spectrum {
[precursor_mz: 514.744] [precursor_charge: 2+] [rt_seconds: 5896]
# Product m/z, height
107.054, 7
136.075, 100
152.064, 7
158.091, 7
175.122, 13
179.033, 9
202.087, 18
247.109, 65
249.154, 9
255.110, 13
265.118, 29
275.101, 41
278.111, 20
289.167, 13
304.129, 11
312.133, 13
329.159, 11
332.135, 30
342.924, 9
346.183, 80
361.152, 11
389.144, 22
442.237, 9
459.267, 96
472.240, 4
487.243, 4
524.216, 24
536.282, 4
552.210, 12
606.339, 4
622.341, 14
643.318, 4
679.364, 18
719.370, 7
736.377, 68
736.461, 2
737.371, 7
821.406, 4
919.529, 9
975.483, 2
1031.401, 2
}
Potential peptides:
* EYGGYLGNR (confidence 0.99)
PTMs: none
Measured neutral mass: 1027.473 Da
Fragment assignments: 136.075 immonium Y; 175.122 y1; 265.118 a2; 275.101 b2-H2O; 289.167 y2; 329.159 y3-NH3; 332.135 b3-H2O; 346.183 y3; 389.144 b4-H2O; 459.267 y4; 552.210 b5-H2O; 622.341 y5; 679.364 y6; 736.377 y7

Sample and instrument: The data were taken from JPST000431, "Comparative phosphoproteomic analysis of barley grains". Digestion was done with trypsin. Spectra were acquired on TripleTOF 5600.